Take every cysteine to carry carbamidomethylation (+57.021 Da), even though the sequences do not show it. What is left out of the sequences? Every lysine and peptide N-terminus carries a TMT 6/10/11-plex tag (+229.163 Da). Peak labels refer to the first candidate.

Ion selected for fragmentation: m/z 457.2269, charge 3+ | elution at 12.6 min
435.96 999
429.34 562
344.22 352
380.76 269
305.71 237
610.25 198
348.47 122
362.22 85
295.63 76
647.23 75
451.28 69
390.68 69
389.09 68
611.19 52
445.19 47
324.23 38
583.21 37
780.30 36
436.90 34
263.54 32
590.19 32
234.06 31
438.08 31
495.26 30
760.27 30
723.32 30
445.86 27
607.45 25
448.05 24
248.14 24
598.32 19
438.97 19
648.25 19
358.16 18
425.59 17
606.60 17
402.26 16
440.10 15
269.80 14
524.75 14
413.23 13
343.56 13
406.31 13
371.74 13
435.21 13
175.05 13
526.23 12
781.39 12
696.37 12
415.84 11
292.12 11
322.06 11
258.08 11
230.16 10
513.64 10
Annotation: 590.19 y4 | 295.63 y4^2+ | 647.23 y5 | 324.23 y5^2+ | 760.27 y6 | 380.76 y6^2+ | 495.26 b2 | 248.14 b2^2+ | 610.25 b3 | 305.71 b3^2+ | 723.32 b4 | 362.22 b4^2+ | 780.30 b5 | 390.68 b5^2+ | 429.34 y7-H2O^2+ | 611.19 b3 13C | 648.25 y5 13C | 781.39 b5 13C
ID: QHDLGHMM[+15.9949]R - confident, 98%
PTMs: oxidation on M8
Precursor error: -0.4 ppm
Precursor neutral mass: 1368.659 Da
Order taken from the database: Q1-H2, H6-R9

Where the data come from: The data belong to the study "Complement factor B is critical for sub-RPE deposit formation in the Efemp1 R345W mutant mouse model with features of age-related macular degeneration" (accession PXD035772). The sample under study is from Mus musculus. Digested with trypsin. Precursors were fragmented using CID; instrument: Orbitrap Fusion Lumos. Fragment masses are of low resolution, good to about 0.5 m/z.